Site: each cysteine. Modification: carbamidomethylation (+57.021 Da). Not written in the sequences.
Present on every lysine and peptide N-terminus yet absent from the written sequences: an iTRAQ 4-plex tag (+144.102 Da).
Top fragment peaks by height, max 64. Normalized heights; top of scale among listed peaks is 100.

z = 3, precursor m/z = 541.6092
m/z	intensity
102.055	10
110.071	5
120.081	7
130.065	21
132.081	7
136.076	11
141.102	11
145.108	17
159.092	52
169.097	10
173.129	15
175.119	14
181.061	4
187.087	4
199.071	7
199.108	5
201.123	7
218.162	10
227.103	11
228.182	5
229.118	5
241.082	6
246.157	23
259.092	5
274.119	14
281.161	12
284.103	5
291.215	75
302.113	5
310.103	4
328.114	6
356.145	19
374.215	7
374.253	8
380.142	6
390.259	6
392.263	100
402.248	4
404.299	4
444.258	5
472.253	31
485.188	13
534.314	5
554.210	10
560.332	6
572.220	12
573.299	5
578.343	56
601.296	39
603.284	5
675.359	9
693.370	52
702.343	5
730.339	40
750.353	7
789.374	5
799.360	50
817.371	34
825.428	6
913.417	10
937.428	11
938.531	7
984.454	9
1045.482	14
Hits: {"TPEEESIDWTK": 0.99}
Modifications: only the fixed ones
Chemical formula: C66[13C]6H111N15[15N]2O25
Theoretical neutral mass: 1621.8079 Da
Mass error: -1.3 ppm
Intensity explained: 78%
Bond coverage: 9 of 10
Source protein: Vesicular integral-membrane protein VIP36 (Lman2, Q9DBH5)
Protein positions: 283-293
Species: Mus musculus
Stretches of unproven order: P2-E3
Explained peaks:
- 102.055: imm(E)
- 145.108: intact tag
- 159.092: imm(W)
- 173.129: SI-CO internal
- 199.108: PE-CO internal
- 201.123: SI internal
- 218.162: a_1+
- 227.103: PE internal
- 229.118: ID internal
- 241.082: EE-H2O internal
- 246.157: b_1+
- 259.092: EE internal
- 274.119: DW-CO internal
- 281.161: y_3-NH3++
- 291.215: y_1+
- 302.113: DW internal
- 356.145: PEE internal
- 374.253: y_2-H2O+
- 392.263: y_2+
- 444.258: a_3+
- 472.253: b_3+
- 485.188: PEEE internal
- 560.332: y_3-H2O+
- 572.220: PEEES internal
- 573.299: a_4+
- 578.343: y_3+
- 601.296: b_4+
- 675.359: y_4-H2O+
- 693.370: y_4+
- 702.343: a_5+
- 730.339: b_5+
- 789.374: a_6+
- 799.360: b_6-H2O+
- 817.371: b_6+
- 1045.482: b_8+

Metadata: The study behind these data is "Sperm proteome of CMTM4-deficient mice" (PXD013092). Taxonomy: Mus musculus. Sample conditions: material: sperm; itraq mix: Cmtm4 knockout and wild type. Protease used: trypsin. Instrument of acquisition: Q Exactive.